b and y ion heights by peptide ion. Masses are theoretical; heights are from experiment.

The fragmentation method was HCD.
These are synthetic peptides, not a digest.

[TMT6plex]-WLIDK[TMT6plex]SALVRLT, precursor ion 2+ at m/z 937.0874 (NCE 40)
389.251	17	y3
416.250	100	b1
488.319	8	y4
529.334	62	b2
558.869	34	y8^2
601.371	15	b6^2
636.889	33	b7^2
642.418	20	b3
672.440	7	y6
693.431	37	b8^2
729.466	9	y11^2
742.966	16	b9^2
757.445	51	b4
759.472	13	y7
821.016	22	b10^2
877.558	4	b11^2
1116.730	56	y8
1231.757	17	y9
1344.841	18	y10
1457.925	17	y11

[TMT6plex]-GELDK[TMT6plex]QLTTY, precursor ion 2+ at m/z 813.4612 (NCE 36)
182.081	5	y1
283.129	8	y2
287.192	14	b1
384.177	1	y3
416.234	43	b2
501.305	34	b5^2
529.318	15	b3
565.335	100	b6^2
621.877	59	b7^2
644.345	92	b4
672.400	32	b8^2
722.924	14	b9^2
982.577	21	y6
1001.603	3	b5
1097.604	4	y7
1129.662	5	b6
1210.688	4	y8
1242.746	3	b7

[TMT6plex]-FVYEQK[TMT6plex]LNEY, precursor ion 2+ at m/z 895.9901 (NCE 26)
377.239	2	b1
476.307	2	b2
627.368	2	b6^2
683.910	2	b7^2
740.932	3	b8^2
768.413	1	b4
805.453	7	b9^2
895.509	23	y5
896.472	100	b5
1315.673	2	y8
1414.742	1	y9

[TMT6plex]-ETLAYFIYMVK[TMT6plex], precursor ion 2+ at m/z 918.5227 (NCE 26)
359.213	18	b1
376.276	100	y1
475.344	28	y2
573.345	34	b3
606.385	17	y3
644.382	56	b4
769.448	45	y4
807.445	38	b5
882.532	28	y5
954.513	42	b6
1029.600	37	y6
1067.597	35	b7
1192.664	46	y7
1230.661	30	b8
1263.701	25	y8
1460.770	45	b10
1477.833	24	y10

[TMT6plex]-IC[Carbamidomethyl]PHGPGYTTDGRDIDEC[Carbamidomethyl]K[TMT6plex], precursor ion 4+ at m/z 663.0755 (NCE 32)
369.202	78	b4^2
376.276	11	y1
397.713	78	b5^2
474.750	22	b7^2
503.285	44	b2
536.306	11	y2
556.281	11	b8^2
611.308	100	y8^2
619.295	22	y14^3
638.302	22	y15^3
662.318	33	b16^3
665.349	33	y3
714.843	44	b11^2
719.346	22	y10^2
737.397	56	b4
769.870	56	y11^2
794.418	33	b5
851.401	22	y12^2
879.912	33	y13^2
928.438	78	y14^2
956.949	89	y15^2

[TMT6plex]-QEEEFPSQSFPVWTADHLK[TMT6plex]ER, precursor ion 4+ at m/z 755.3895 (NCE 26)
120.081	20	Imm-F
175.119	2	y1
358.229	1	b1
456.285	7	y5^2
487.271	2	b2
527.630	17	y11^3
549.317	2	y7^2
576.653	6	y12^3
599.841	4	y8^2
616.314	4	b3
648.349	1	y14^3
692.880	14	y9^2
709.711	22	y16^3
742.415	6	y10^2
745.357	31	b4
758.734	5	y17^3
790.941	100	y11^2
864.475	15	y12^2
892.425	55	b5
907.991	20	y13^2
911.562	2	y5
972.020	6	y14^2
1015.536	7	y15^2
1064.063	7	y16^2
1076.510	3	b7
1291.600	1	b9
1438.669	2	b10

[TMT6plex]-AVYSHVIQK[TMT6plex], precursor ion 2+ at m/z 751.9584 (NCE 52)
301.207	100	b1
376.276	17	y1
400.276	54	b2
504.334	8	y2
563.339	28	b3
617.418	3	y3
650.371	18	b4
787.430	4	b5

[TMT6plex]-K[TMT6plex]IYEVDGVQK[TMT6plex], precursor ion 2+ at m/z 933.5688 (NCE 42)
376.276	43	y1
504.334	29	y2
587.428	100	b1
603.860	9	b6^2
660.424	52	y4
700.512	23	b2
775.451	17	y5
863.576	20	b3
874.520	6	y6
992.618	33	b4
1091.687	14	b5
1206.714	29	b6
1263.735	7	b7

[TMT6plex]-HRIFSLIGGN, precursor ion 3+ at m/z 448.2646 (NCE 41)
133.061	100	y1
190.082	14	y2
247.104	5	y3
262.169	16	b2^2
318.711	4	b3^2
367.229	7	b1
392.245	15	b4^2
435.761	84	b5^2
492.303	47	b6^2
523.330	4	b2
548.845	8	b7^2
577.356	10	b8^2
783.483	4	b4
870.515	13	b5
983.599	10	b6

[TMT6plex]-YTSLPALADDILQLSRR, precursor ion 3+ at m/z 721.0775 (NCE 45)
175.119	64	y1
330.201	3	y5^2
331.220	3	y2
386.743	6	y6^2
393.234	31	b1
418.252	3	y3
443.285	17	y7^2
494.281	33	b2
500.799	9	y8^2
531.336	4	y4
558.312	1	y9^2
581.313	100	b3
650.373	4	y11^2
659.395	4	y5
694.397	99	b4
734.418	3	y13^2
772.479	3	y6
791.450	8	b5
862.487	31	b6
885.563	3	y7
975.571	3	b7
1000.590	3	y8
1276.662	2	b10

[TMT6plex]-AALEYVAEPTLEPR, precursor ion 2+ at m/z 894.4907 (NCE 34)
175.119	8	y1
272.172	100	y2
301.207	29	b1
372.244	37	b2
401.214	3	y3
485.328	26	b3
514.298	3	y4
614.371	42	b4
712.399	52	y6
777.434	31	b5
841.441	7	y7
876.503	31	b6
912.479	18	y8
947.540	22	b7
1011.547	11	y9
1076.583	40	b8
1174.610	18	y10
1274.683	2	b10
1303.653	12	y11
1387.767	2	b11
1416.737	9	y12
1487.774	10	y13
1516.810	8	b12
1613.862	1	b13